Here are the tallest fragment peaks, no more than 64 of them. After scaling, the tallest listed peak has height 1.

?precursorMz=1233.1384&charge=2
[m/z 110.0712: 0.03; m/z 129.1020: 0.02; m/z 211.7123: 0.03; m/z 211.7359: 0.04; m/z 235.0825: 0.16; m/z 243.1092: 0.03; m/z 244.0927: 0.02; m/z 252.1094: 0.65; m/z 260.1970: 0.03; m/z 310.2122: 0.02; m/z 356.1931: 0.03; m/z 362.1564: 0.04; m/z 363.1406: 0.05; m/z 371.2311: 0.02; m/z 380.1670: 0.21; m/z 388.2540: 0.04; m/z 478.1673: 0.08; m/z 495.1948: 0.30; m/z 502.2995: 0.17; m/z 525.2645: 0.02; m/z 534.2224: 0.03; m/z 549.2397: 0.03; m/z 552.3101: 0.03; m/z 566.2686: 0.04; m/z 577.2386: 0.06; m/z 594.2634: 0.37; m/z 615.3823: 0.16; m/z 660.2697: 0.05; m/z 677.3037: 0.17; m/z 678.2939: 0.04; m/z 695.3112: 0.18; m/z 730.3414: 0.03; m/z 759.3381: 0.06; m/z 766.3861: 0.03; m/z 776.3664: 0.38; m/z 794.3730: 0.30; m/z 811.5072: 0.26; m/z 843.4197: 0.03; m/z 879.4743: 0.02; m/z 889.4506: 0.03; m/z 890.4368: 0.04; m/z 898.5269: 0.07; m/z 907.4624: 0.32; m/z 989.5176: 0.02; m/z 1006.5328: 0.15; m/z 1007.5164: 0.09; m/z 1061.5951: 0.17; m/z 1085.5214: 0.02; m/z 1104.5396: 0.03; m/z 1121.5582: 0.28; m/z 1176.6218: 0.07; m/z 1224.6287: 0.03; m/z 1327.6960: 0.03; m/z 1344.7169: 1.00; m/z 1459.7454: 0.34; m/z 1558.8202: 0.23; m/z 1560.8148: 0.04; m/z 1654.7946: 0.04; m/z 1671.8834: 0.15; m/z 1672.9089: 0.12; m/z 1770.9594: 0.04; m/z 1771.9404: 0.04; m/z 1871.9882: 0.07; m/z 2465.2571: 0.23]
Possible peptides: {"NHQDVTVIVDPADYSPVLNQIK": "near certain"}
PTMs: none | Precursor error: +1.0 ppm | Bond coverage: 17 of 21 | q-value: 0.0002 | Neutral mass: 2464.262 Da
Assigned peaks:
[m/z 110.0712: 0.03 (H immonium); m/z 129.1020: 0.02 (y1-H2O); m/z 211.7123: 0.03 (unassigned); m/z 211.7359: 0.04 (unassigned); m/z 235.0825: 0.16 (b2-NH3); m/z 243.1092: 0.03 (internal NQ); m/z 244.0927: 0.02 (internal QD); m/z 252.1094: 0.65 (b2); m/z 260.1970: 0.03 (y2); m/z 310.2122: 0.02 (internal PVL); m/z 356.1931: 0.03 (internal LNQ); m/z 362.1564: 0.04 (b3-H2O); m/z 363.1406: 0.05 (b3-NH3); m/z 371.2311: 0.02 (y3-NH3); m/z 380.1670: 0.21 (b3); m/z 388.2540: 0.04 (y3); m/z 478.1673: 0.08 (b4-NH3); m/z 495.1948: 0.30 (b4); m/z 502.2995: 0.17 (y4); m/z 525.2645: 0.02 (unassigned); m/z 534.2224: 0.03 (internal PADYS); m/z 549.2397: 0.03 (unassigned); m/z 552.3101: 0.03 (internal PVLNQ); m/z 566.2686: 0.04 (a5); m/z 577.2386: 0.06 (b5-NH3); m/z 594.2634: 0.37 (b5); m/z 615.3823: 0.16 (y5); m/z 660.2697: 0.05 (unassigned); m/z 677.3037: 0.17 (b6-H2O); m/z 678.2939: 0.04 (unassigned); m/z 695.3112: 0.18 (b6); m/z 730.3414: 0.03 (unassigned); m/z 759.3381: 0.06 (unassigned); m/z 766.3861: 0.03 (a7); m/z 776.3664: 0.38 (b7-H2O); m/z 794.3730: 0.30 (b7); m/z 811.5072: 0.26 (y7); m/z 843.4197: 0.03 (unassigned); m/z 879.4743: 0.02 (a8); m/z 889.4506: 0.03 (b8-H2O); m/z 890.4368: 0.04 (b8-NH3); m/z 898.5269: 0.07 (y8); m/z 907.4624: 0.32 (b8); m/z 989.5176: 0.02 (b9-NH3); m/z 1006.5328: 0.15 (b9); m/z 1007.5164: 0.09 (unassigned); m/z 1061.5951: 0.17 (y9); m/z 1085.5214: 0.02 (unassigned); m/z 1104.5396: 0.03 (b10-NH3); m/z 1121.5582: 0.28 (b10); m/z 1176.6218: 0.07 (y10); m/z 1224.6287: 0.03 (precursor-NH3 2+); m/z 1327.6960: 0.03 (y12-NH3); m/z 1344.7169: 1.00 (y12); m/z 1459.7454: 0.34 (y13); m/z 1558.8202: 0.23 (y14); m/z 1560.8148: 0.04 (unassigned); m/z 1654.7946: 0.04 (unassigned); m/z 1671.8834: 0.15 (y15); m/z 1672.9089: 0.12 (unassigned); m/z 1770.9594: 0.04 (y16); m/z 1771.9404: 0.04 (unassigned); m/z 1871.9882: 0.07 (y17); m/z 2465.2571: 0.23 (precursor)]

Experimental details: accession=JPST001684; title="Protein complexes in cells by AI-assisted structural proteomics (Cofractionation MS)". Sampled organism(s): Bacillus subtilis subsp. subtilis str. 168. Sample conditions: strain: 168. Enzymatic digestion was performed using trypsin. The measurements were made on Q Exactive.